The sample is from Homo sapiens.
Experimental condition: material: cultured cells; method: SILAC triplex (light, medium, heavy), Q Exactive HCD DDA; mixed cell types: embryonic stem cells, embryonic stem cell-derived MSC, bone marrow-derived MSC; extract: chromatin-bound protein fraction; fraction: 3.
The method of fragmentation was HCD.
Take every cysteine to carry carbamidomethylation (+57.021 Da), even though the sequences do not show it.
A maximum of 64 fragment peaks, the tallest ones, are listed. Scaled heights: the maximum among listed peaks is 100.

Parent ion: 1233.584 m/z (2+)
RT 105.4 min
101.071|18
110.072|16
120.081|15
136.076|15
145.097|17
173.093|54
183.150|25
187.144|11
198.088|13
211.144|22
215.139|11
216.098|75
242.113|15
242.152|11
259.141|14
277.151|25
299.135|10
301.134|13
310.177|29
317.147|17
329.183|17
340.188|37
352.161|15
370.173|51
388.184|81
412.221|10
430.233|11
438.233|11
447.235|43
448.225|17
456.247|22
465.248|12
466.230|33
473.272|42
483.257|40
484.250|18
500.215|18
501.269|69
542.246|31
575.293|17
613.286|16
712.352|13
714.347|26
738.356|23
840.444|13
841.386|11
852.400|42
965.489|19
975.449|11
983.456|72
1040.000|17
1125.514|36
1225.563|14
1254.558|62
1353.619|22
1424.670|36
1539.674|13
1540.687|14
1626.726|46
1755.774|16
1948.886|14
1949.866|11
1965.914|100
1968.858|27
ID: ATSQLPLESDAVECLNYQHYK [99%]
Modified residues: only the fixed ones; Monoisotopic mass: 2465.1533 Da; Neutral mass: 2465.153 Da; Residues the ladder does not order: A1-T2, S3-Q4, P6-L7, Y20-K21
What each peak is: 101.071 is immonium Q; 110.072 is immonium H; 136.076 is immonium Y; 145.097 is a2; 173.093 is b2; 183.150 is internal LP-CO; 198.088 is internal SQ-H2O; 211.144 is internal LP; 216.098 is internal SQ; 242.113 is b3-H2O; 242.152 is internal QL; 299.135 is internal TSQ-H2O; 310.177 is y2; 317.147 is internal TSQ; 329.183 is internal SQL; 340.188 is internal PLE; 370.173 is b4-H2O; 388.184 is b4; 430.233 is internal TSQL; 447.235 is y3; 473.272 is a5; 483.257 is b5-H2O; 484.250 is b5-NH3; 501.269 is b5; 542.246 is internal PLESD; 575.293 is y4; 613.286 is internal PLESDA; 738.356 is y5; 840.444 is b8; 852.400 is y6; 965.489 is y7; 983.456 is y16++; 1040.000 is y17++; 1125.514 is y8; 1254.558 is y9; 1353.619 is y10; 1424.670 is y11; 1539.674 is y12; 1540.687 is y12 isotope; 1626.726 is y13; 1755.774 is y14; 1948.886 is y16-NH3; 1965.914 is y16